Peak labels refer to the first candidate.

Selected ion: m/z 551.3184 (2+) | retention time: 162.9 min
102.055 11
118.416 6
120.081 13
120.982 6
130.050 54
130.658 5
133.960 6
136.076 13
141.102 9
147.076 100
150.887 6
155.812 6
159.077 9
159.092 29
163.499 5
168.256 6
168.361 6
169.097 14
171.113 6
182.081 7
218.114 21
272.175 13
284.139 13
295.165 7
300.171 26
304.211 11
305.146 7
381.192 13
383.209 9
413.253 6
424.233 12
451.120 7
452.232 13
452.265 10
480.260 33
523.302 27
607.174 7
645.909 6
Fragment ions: 147.08 (y1) | 218.11 (y2) | 305.15 (y3) | 300.17 (b2) | 413.25 (b3) | 130.05 (y1-NH3) | 272.18 (a2) | 159.08 (int. TG) | 171.11 (int. GI) | 159.09 (immonium W)
Proposed peptide: WLLLTGISAQ 99%
PTMs: none | Calculated monoisotopic mass: 1100.6230 Da | Share of listed intensity explained: 49% | Cleavages seen: 5 of 9 | From protein: Clathrin heavy chain 1 (CLTC, Q00610) | Peptide ends: one end was not made by the enzyme

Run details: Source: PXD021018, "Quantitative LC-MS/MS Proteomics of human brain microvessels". Sample from Homo sapiens. Sample details: material: brain microvessels; extract: tryptic peptides (FASP). The protein sample was treated with trypsin for digestion. Mass spectrometer Q Exactive HF, fragmentation HCD.